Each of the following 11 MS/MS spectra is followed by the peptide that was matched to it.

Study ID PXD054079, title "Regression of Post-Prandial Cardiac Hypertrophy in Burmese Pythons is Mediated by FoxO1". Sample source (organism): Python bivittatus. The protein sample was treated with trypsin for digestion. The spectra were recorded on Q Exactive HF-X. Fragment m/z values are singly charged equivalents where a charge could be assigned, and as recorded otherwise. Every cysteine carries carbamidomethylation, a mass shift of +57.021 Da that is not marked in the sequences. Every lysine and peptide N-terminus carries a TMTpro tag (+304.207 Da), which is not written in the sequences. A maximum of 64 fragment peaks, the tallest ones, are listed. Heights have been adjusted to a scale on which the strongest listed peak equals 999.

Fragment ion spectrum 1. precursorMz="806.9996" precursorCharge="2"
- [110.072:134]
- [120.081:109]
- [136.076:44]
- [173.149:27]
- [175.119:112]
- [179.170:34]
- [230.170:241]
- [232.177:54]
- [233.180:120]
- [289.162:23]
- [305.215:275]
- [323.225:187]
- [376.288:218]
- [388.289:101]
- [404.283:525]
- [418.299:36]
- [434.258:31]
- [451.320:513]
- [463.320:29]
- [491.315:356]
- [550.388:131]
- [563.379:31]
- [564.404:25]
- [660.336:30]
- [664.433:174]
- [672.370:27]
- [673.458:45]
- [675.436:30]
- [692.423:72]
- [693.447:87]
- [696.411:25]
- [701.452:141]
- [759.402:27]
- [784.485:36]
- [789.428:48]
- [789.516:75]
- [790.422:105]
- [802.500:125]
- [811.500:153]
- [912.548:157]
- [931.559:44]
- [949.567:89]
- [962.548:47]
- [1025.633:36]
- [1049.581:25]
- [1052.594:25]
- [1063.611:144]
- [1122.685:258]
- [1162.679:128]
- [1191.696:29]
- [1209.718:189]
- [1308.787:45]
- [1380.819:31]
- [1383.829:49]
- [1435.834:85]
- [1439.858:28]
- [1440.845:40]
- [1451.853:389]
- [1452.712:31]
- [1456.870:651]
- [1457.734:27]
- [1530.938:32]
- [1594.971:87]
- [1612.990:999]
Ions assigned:
451.320: y1
550.388: y2
664.433: y3
811.500: y4
912.548: y5
1025.633: y6
1122.685: y7
1209.718: y8
404.283: b1
491.315: b2
701.452: b4
802.500: b5
949.567: b6
1063.611: b7
1162.679: b8
1191.696: y8-H2O
784.485: b5-H2O
931.559: b6-H2O
376.288: a1
463.320: a2
673.458: a4
1612.990: parent
672.370: int. PLTFNV
120.081: imm F
305.215: intact tag
Match: VSPLTFNVK, high
Monoisotopic mass: 1611.9845 Da; From protein: Caveolae-associated protein 2 (CAVIN2, A0A9F2N561); Location: 293-301; Protein's organism: Python bivittatus; Order taken from the database: none

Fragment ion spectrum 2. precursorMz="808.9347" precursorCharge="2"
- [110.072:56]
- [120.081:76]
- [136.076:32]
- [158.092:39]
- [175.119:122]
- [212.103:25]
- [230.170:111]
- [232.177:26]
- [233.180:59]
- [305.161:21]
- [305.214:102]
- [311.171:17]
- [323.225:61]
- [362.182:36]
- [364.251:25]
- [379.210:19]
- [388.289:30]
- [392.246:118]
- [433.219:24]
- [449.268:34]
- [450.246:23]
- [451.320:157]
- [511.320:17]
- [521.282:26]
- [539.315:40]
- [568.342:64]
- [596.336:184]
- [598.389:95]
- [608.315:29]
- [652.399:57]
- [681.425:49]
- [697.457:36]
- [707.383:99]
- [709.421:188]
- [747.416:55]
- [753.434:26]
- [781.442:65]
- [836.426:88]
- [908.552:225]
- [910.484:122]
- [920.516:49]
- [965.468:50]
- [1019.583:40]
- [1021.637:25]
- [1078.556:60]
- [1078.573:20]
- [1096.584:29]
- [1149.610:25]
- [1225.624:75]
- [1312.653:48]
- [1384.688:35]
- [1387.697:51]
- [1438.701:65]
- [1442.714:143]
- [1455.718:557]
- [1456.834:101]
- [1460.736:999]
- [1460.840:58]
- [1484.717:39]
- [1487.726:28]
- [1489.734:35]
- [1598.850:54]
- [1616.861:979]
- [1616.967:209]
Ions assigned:
175.119: y1
379.210: y3
450.246: y4
521.282: y5
608.315: y6
707.383: y7
836.426: y8
965.468: y9
1078.556: y10
1225.624: y11
392.246: b1
539.315: b2
652.399: b3
781.442: b4
910.484: b5
1096.584: b7
158.092: y1-NH3
305.161: y2-NH3
362.182: y3-NH3
433.219: y4-NH3
1078.573: b7-H2O
1149.610: b8-H2O
364.251: a1
511.320: a2
1616.861: parent
120.081: imm F
305.214: intact tag
Match: SFLEEVSAAGFR, high
Monoisotopic mass: 1615.8531 Da; From protein: Vacuolar protein sorting-associated protein 45 (VPS45, A0A9F2NIU7); Location: 516-527; Protein's organism: Python bivittatus; Order taken from the database: G10-F11

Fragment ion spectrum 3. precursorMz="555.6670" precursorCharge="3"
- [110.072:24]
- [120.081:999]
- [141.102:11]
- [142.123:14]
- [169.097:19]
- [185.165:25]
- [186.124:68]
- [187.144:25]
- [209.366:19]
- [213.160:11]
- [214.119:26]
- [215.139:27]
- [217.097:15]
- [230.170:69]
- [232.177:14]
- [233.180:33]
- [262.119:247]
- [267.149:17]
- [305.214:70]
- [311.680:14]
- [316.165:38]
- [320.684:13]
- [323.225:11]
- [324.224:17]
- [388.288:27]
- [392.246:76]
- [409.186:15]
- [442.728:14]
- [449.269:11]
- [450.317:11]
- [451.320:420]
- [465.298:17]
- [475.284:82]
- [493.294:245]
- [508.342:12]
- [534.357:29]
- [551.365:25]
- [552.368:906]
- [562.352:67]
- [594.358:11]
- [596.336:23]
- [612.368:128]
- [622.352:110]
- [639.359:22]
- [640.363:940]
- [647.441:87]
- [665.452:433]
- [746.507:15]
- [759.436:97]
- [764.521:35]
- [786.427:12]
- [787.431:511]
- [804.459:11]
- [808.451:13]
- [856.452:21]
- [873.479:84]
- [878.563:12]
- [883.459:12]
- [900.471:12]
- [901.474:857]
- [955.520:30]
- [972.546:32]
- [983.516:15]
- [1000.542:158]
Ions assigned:
451.320: y1
552.368: y2
665.452: y3
764.521: y4
878.563: y5
392.246: b1
493.294: b2
640.363: b3
787.431: b4
901.474: b5
1000.542: b6
534.357: y2-H2O
647.441: y3-H2O
324.224: y3-H2O++
746.507: y4-H2O
475.284: b2-H2O
622.352: b3-H2O
883.459: b5-H2O
983.516: b6-NH3
465.298: a2
612.368: a3
759.436: a4
873.479: a5
972.546: a6
185.165: int. VL-CO
186.124: int. NV-CO
187.144: int. LT-CO
213.160: int. VL
214.119: int. NV
215.139: int. LT
262.119: int. FN
409.186: int. FFN
120.081: imm F
305.214: intact tag
Match: STFFNVLTK, high
Monoisotopic mass: 1663.9794 Da; From protein: Obg-like ATPase 1 (OLA1, A0A9F2QYY7); Location: 41-49; Protein's organism: Python bivittatus; Order taken from the database: none

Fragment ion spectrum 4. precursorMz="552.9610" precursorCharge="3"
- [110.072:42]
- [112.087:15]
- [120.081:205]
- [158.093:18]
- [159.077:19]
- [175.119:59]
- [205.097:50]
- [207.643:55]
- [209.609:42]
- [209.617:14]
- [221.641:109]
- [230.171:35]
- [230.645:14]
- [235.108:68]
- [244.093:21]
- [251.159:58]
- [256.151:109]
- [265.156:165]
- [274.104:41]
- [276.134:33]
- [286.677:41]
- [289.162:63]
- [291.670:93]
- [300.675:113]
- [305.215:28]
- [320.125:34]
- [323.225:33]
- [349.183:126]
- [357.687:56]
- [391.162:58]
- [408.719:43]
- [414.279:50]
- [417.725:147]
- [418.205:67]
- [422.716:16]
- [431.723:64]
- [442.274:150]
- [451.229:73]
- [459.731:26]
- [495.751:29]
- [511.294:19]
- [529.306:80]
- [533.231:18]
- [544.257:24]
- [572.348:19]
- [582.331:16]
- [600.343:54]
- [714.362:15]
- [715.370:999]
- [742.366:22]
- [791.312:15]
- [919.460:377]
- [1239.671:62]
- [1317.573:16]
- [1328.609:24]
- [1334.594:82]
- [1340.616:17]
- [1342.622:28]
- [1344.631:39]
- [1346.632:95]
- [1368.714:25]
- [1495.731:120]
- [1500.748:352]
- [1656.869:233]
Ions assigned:
175.119: y1
289.162: y2
418.205: y3
209.609: y3++
533.231: y4
791.312: y6
1239.671: b5
1368.714: b6
158.093: y1-NH3
1656.869: parent
112.087: imm R-NH3
305.215: intact tag
Match: KEEEDENR, fairly high
Monoisotopic mass: 1655.8612 Da; From protein: Syntaxin-4 (STX4, A0A9F2R255); Location: 111-118; Protein's organism: Python bivittatus; Order taken from the database: K1-E2

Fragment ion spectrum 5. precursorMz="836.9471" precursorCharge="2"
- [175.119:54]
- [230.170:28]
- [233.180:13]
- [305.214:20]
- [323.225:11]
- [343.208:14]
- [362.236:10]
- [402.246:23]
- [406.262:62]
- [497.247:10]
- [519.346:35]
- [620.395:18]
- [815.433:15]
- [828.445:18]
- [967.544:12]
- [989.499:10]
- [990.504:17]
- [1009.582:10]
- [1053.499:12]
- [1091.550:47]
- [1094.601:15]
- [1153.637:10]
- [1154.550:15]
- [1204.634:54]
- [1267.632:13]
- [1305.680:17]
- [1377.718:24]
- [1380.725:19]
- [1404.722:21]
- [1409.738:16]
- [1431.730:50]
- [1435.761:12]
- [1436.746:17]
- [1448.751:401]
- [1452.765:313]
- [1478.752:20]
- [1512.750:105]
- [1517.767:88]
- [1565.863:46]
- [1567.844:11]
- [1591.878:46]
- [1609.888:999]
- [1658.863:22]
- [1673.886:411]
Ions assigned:
175.119: y1
1053.499: y10
1154.550: y11
1267.632: y12
406.262: b1
519.346: b2
620.395: b3
1094.601: b8
989.499: y10-CH4SO
305.214: intact tag
Match: TITSGTTQSM[+15.9949]AVR, fairly high
Monoisotopic mass: 1671.8786 Da; From protein: Serine/threonine-protein phosphatase 6 regulatory subunit 1 isoform X1 (PPP6R1, A0A9F5IG06); Location: 681-693; Protein's organism: Python bivittatus; Order taken from the database: S4-Q8, S9-V12

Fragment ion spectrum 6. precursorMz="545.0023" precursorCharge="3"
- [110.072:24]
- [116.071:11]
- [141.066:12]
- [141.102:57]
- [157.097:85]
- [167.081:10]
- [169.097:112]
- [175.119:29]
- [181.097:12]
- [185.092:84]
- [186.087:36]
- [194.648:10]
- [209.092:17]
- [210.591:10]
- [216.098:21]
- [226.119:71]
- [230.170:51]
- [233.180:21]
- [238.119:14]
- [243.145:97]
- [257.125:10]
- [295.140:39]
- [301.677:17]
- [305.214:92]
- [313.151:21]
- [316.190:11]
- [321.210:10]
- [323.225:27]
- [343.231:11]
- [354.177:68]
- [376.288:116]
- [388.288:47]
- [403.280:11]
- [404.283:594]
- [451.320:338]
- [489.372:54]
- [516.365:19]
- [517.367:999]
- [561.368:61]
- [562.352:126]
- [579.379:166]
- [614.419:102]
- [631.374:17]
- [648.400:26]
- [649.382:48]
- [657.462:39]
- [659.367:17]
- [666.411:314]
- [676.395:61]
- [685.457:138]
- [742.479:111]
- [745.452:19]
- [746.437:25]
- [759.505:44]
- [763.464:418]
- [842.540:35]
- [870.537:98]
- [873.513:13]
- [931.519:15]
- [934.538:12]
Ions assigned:
451.320: y1
579.379: y2
666.411: y3
763.464: y4
404.283: b1
517.367: b2
614.419: b3
685.457: b4
742.479: b5
870.537: b6
561.368: y2-H2O
562.352: y2-NH3
648.400: y3-H2O
649.382: y3-NH3
745.452: y4-H2O
746.437: y4-NH3
873.513: y5-H2O
931.519: y6-NH3
376.288: a1
489.372: a2
657.462: a4
842.540: a6
141.102: int. PA-CO
157.097: int. PS-CO
167.081: int. PS-H2O
169.097: int. PA
185.092: int. PS
186.087: int. GQ
216.098: int. SQ
226.119: int. QP
257.125: int. AGQ
295.140: int. QPS-H2O
313.151: int. QPS
354.177: int. PAGQ
305.214: intact tag
Match: VIPAGQPSQK, high
Monoisotopic mass: 1631.9856 Da; From protein: Tensin-1 isoform X1 (TNS1, A0A9F5IFA6); Location: 261-270; Protein's organism: Python bivittatus; Order taken from the database: none

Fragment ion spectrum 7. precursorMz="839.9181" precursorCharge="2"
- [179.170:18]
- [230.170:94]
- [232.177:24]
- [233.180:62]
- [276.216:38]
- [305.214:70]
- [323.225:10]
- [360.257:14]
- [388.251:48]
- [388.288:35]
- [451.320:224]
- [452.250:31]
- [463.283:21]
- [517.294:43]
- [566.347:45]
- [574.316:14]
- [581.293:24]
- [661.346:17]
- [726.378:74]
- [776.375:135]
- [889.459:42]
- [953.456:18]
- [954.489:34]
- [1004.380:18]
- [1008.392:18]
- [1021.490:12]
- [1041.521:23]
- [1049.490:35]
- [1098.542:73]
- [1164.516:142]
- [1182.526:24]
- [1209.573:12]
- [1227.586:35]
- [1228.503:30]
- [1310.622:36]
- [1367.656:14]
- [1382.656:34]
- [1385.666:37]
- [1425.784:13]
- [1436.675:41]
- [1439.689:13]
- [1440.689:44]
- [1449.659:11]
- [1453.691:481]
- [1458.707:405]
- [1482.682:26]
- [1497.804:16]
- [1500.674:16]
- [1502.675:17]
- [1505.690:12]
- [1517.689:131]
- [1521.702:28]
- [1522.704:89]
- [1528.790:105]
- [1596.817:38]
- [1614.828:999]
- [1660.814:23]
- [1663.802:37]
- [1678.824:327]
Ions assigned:
451.320: y1
566.347: y2
726.378: y3
954.489: y5
1041.521: y6
1098.542: y7
1227.586: y8
452.250: b1
581.293: b2
953.456: b6
1228.503: b8
1209.573: y8-H2O
517.294: b2-CH4SO
574.316: b3-CH4SO
661.346: b4-CH4SO
776.375: b5-CH4SO
889.459: b6-CH4SO
1049.490: b7-CH4SO
1164.516: b8-CH4SO
1678.824: parent
305.214: intact tag
Match: M[+15.9949]EGSDLCDK, fairly high
Monoisotopic mass: 1677.8199 Da; From protein: Dolichyl-diphosphooligosaccharide--protein glycosyltransferase subunit 1 (RPN1, A0A9F2Q318); Location: 530-538; Protein's organism: Python bivittatus; Order taken from the database: D5-L6

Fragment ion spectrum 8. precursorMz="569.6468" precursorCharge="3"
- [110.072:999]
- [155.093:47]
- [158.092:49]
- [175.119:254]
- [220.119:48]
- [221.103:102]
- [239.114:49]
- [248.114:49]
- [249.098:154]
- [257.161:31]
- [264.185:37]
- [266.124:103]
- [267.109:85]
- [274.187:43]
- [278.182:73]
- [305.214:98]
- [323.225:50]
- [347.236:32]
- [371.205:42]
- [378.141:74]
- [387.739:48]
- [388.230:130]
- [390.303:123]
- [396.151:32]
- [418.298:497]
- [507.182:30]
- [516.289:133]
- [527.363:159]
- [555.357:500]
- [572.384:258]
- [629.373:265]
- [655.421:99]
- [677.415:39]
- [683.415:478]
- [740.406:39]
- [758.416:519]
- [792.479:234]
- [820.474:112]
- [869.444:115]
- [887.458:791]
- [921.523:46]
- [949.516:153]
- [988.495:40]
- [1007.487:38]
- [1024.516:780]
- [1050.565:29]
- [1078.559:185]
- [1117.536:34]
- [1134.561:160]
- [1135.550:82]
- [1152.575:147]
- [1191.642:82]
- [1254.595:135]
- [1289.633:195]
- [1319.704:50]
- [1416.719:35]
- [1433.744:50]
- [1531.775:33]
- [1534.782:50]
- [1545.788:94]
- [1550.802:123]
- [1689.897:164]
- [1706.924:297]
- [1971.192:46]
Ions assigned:
175.119: y1
274.187: y2
388.230: y3
516.289: y4
629.373: y5
758.416: y6
887.458: y7
1024.516: y8
1152.575: y9
1289.633: y10
418.298: b1
555.357: b2
278.182: b2++
683.415: b3
820.474: b4
949.516: b5
1078.559: b6
1191.642: b7
1319.704: b8
1433.744: b9
158.092: y1-NH3
257.161: y2-NH3
371.205: y3-NH3
740.406: y6-H2O
869.444: y7-H2O
1007.487: y8-NH3
1134.561: y9-H2O
1135.550: y9-NH3
1416.719: b9-NH3
390.303: a1
527.363: a2
655.421: a3
792.479: a4
921.523: a5
1050.565: a6
1706.924: parent
239.114: int. HE-CO
249.098: int. HE-H2O
266.124: int. HQ
267.109: int. HE
378.141: int. HEE-H2O
396.151: int. HEE
110.072: imm H
305.214: intact tag
Match: LHQHEELQNVR, high
Monoisotopic mass: 1705.9185 Da; From protein: Atlastin-2 isoform X1 (ATL2, A0A9F2W8F4); Location: 260-270; Protein's organism: Python bivittatus; Order taken from the database: none

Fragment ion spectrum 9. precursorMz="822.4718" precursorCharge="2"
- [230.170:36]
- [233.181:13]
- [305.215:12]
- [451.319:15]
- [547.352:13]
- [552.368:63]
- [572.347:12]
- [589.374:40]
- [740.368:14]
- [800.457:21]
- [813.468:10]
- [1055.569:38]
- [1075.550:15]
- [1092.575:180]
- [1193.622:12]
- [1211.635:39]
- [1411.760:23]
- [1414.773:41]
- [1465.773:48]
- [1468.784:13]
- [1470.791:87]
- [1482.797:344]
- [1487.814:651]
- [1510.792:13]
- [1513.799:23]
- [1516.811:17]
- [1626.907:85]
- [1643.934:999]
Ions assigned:
451.319: y1
552.368: y2
1055.569: y6
589.374: b3
1092.575: b7
1193.622: b8
572.347: b3-NH3
1075.550: b7-NH3
813.468: parent-H2O++
1643.934: parent
305.215: intact tag
Match: AGRPQYDTK, fairly high
Monoisotopic mass: 1642.9288 Da; From protein: U5 small nuclear ribonucleoprotein 200 kDa helicase (SNRNP200, A0A9F5IMA1); Location: 805-813; Protein's organism: Python bivittatus; Order taken from the database: A1-R3, P4-D7

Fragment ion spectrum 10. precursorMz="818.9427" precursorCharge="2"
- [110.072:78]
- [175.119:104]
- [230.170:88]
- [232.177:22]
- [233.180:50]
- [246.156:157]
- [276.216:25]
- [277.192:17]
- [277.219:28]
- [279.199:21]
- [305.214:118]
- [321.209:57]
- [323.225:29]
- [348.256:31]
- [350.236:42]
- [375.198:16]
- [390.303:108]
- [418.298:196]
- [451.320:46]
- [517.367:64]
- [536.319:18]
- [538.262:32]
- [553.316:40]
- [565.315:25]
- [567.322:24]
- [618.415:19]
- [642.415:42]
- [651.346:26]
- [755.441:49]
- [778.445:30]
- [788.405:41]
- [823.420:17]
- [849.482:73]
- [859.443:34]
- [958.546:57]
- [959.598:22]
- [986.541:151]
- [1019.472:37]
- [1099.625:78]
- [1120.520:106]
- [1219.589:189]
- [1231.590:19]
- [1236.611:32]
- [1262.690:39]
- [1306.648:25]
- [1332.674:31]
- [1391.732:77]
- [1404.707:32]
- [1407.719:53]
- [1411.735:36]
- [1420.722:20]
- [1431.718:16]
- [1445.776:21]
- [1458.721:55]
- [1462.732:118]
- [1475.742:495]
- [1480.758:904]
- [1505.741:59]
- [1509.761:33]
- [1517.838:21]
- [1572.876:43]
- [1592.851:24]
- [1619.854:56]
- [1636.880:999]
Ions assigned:
175.119: y1
246.156: y2
375.198: y3
538.262: y4
651.346: y5
788.405: y6
859.443: y7
1019.472: y8
1120.520: y9
1219.589: y10
418.298: b1
517.367: b2
618.415: b3
778.445: b4
849.482: b5
986.541: b6
1099.625: b7
1262.690: b8
1391.732: b9
390.303: a1
958.546: a6
1636.880: parent
110.072: imm H
305.214: intact tag
Match: IVTCAHLYEAR, high
Monoisotopic mass: 1635.8728 Da; From protein: Integrin alpha-7 isoform X1 (ITGA7, A0A9F2R4H5); Location: 125-135; Protein's organism: Python bivittatus; Order taken from the database: none

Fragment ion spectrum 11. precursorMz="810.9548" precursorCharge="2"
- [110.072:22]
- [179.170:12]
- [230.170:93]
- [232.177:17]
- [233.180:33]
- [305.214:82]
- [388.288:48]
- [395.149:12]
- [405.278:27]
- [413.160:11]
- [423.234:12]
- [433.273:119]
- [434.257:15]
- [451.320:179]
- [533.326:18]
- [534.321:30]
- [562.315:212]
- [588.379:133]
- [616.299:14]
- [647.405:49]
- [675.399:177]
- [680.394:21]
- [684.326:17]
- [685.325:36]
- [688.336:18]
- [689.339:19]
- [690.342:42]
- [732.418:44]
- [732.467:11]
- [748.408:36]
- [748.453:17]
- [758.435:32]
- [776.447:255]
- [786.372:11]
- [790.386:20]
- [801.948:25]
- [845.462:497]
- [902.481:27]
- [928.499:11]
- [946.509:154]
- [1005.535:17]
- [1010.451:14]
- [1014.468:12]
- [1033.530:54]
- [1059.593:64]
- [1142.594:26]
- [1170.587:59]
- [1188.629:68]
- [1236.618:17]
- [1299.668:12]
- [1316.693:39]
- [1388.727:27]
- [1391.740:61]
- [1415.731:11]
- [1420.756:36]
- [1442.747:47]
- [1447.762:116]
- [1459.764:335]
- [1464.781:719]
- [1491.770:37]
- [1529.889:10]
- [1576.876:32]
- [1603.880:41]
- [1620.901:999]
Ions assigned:
451.320: y1
588.379: y2
748.408: y3
845.462: y4
423.234: y4++
946.509: y5
1059.593: y6
1188.629: y7
433.273: b1
562.315: b2
675.399: b3
776.447: b4
1033.530: b6
1170.587: b7
928.499: y5-H2O
758.435: b4-H2O
405.278: a1
534.321: a2
647.405: a3
748.453: a4
1005.535: a6
1142.594: a7
801.948: parent-H2O++
1620.901: parent
395.149: int. PCH
110.072: imm H
305.214: intact tag
Match: QEITPCHK, high
Monoisotopic mass: 1619.8951 Da; From protein: Synaptopodin-2 (SYNPO2, A0A9F2R280); Location: 157-164; Protein's organism: Python bivittatus; Order taken from the database: none